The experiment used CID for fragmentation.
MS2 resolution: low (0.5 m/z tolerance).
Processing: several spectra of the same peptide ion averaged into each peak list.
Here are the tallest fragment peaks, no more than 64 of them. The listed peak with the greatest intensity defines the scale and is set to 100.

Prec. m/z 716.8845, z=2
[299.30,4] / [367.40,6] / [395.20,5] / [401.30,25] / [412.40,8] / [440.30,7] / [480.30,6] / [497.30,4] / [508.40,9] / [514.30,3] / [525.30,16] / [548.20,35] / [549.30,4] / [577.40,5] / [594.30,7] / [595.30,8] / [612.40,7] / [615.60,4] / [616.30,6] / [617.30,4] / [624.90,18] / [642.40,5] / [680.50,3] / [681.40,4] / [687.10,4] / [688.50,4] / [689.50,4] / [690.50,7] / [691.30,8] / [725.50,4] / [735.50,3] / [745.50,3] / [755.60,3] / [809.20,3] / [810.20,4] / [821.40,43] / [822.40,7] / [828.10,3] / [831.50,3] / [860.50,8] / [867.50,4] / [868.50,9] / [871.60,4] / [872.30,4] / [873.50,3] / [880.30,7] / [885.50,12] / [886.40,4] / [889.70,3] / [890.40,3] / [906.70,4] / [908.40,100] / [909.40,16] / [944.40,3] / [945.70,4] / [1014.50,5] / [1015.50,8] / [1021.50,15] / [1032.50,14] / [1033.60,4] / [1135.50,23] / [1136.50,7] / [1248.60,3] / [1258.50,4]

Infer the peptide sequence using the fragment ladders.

The precursor ion at m/z 716.8845 carries charge 2+, so its neutral mass is 1431.754 Da.

y ladder from the C-terminus, baseline water + proton = 19.018:
y(n) 401.30: +382.28 = a gap of unknown composition
y(n) 548.20: +146.90 = F
y(n) 821.40: +273.20 = possibly S + W
y(n) 908.40: +87.00 = S
y(n) 1021.50: +113.10 = L/I
y(n) 1135.50: +114.00 = N
y(n) 1248.60: +113.10 = L/I
What is left from the last y ion to MH+: 184.16 = possibly A + L/I, or P + S

b series, reading in from the N-terminus, initial value a proton (1.007):
b(n) 412.40: +411.39 = a gap of unknown composition
b(n) 525.30: +112.90 = L/I
b(n) 612.40: +87.10 = S
b(n) 725.50: +113.10 = L/I
b(n) 885.50: +160.00 = possibly C + G
b(n) 1032.50: +147.00 = F
b(n) 1258.50: +226.00 = possibly E + P, or L/I + L/I
Step from the last b ion to MH+ less water: 156.25 = R

Result: [gap 184.16]LNLSL[gap 160.00]F[gap 226.00]R, incomplete where a mass is shown. I and L are not distinguished.

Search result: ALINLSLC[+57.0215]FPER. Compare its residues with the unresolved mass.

AL accounts for the 184.16 gap (calc. 184.121).
C[+57.0215] accounts for the 160.00 gap (calc. 160.031).
PE accounts for the 226.00 gap (calc. 226.095).
Whole peptide: calculated 1431.754 Da, measured 1431.754.

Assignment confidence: almost certain, 99%
Peak annotations:
- b4-NH3, 395.20
- y3, 401.30
- b4, 412.40
- a5, 497.30
- b5-NH3, 508.40
- b5, 525.30
- y4, 548.20
- y4 isotope, 549.30
- b6-H2O, 594.30
- b6-NH3, 595.30
- b6, 612.40
- y10++, 624.90
- y11++, 681.40
- y5-NH3, 691.30
- b7, 725.50
- y6, 821.40
- y6 isotope, 822.40
- b8-H2O, 867.50
- b8-NH3, 868.50
- b8, 885.50
- b8 isotope, 886.40
- y7-H2O, 890.40
- y7, 908.40
- y7 isotope, 909.40
- b9-H2O, 1014.50
- b9-NH3, 1015.50
- y8, 1021.50
- b9, 1032.50
- b9 isotope, 1033.60
- y9, 1135.50
- y9 isotope, 1136.50
- y10, 1248.60
- b11, 1258.50